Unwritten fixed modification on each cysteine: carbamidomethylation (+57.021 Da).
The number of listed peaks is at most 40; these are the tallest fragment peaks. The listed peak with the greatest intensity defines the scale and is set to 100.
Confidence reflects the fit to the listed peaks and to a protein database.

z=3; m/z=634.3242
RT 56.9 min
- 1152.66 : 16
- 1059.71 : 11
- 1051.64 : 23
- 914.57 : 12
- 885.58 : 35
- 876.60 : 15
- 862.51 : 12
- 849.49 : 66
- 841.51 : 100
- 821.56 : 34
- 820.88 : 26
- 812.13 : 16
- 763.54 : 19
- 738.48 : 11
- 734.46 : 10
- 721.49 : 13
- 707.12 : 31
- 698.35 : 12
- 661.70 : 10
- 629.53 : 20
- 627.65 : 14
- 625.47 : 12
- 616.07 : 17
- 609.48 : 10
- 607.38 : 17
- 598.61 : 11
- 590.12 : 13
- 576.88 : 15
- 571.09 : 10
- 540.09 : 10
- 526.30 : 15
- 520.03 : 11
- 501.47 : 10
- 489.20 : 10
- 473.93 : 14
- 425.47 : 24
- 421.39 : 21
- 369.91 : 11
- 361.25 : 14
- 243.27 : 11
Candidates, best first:
1) SMAARGNLIHTPYLDEL: confident
Elemental formula: C83H133N23O26S | Calculated mass: 1899.9513 Da | Error: -0.3 ppm | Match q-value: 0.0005 | Protein match: Cytochrome b-c1 complex subunit 2, mitochondrial (UQCRC2, A0A6J0U360) | Organism: Pogona vitticeps | Precursor neutral mass: 1899.951 Da | Residues the ladder does not order: S1-M2, R5-N7
Ion assignments:
243.27 y(2)-H2O
361.25 b(4)
489.20 y(4)
526.30 b(10) 2+
576.88 b(11) 2+
598.61 y(10)-H2O 2+
607.38 y(10) 2+
625.47 b(12) 2+
707.12 b(13) 2+
763.54 b(14) 2+
812.13 b(15)-H2O 2+
820.88 b(15) 2+
841.51 y(15) 2+
876.60 b(16)-H2O 2+
885.58 b(16) 2+
914.57 b(9)
1051.64 b(10)
1152.66 b(11)

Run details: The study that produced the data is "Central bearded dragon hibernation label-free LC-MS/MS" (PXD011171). Source species: Pogona vitticeps. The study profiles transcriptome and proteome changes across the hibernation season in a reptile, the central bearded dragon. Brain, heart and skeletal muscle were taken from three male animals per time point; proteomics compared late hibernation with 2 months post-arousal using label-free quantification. Tissue homogenized in RIPA buffer with protease inhibitors, trypsin digestion, nanoLC C18 60 min gradient, Orbitrap Fusion Lumos positive DDA, HCD with ion-trap MS2, label-free quantification, Mascot search. Digestion protease: trypsin. Measured on Orbitrap Fusion Lumos. Low-resolution MS/MS; allow 0.5 m/z on fragment masses.